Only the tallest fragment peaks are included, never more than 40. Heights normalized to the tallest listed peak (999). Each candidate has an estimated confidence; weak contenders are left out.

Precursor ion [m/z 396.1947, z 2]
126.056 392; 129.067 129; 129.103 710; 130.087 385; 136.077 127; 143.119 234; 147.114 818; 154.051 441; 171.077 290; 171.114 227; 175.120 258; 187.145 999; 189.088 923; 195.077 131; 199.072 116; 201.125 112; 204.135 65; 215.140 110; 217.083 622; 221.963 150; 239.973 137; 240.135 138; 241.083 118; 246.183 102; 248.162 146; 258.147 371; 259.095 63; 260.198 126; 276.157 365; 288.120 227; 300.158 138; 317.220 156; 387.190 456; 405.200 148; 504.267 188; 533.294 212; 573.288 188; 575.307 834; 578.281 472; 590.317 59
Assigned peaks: 129.103 (y1-H2O), 130.087 (y1-NH3), 143.119 (int AV-CO), 147.114 (y1), 171.114 (int AV), 189.088 (a2), 199.072 (b2-H2O), 217.083 (b2), 241.083 (int EE-H2O), 258.147 (y2-H2O), 259.095 (int EE), 276.157 (y2), 288.120 (b3), 300.158 (int EAV), 387.190 (b4), 405.200 (y3), 504.267 (y4), 575.307 (y5)
Ranking: {"SEAVEEK": 0.99}
Modifications: none; Mass error: +5.0 ppm; Share of listed intensity explained: 58%; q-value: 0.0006; Observed mass: 790.375 Da; Stretches of unproven order: S1-E2

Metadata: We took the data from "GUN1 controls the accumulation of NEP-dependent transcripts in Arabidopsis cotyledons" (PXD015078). The biological material was derived from Arabidopsis thaliana. Conditions of this sample: strain: Col-0; genotype: wild type; material: seedlings (cotyledons); treatment: lincomycin; time: 6 days after sowing; extract: soluble protein fraction. Proteins were cut into peptides with trypsin. Spectra from Q Exactive.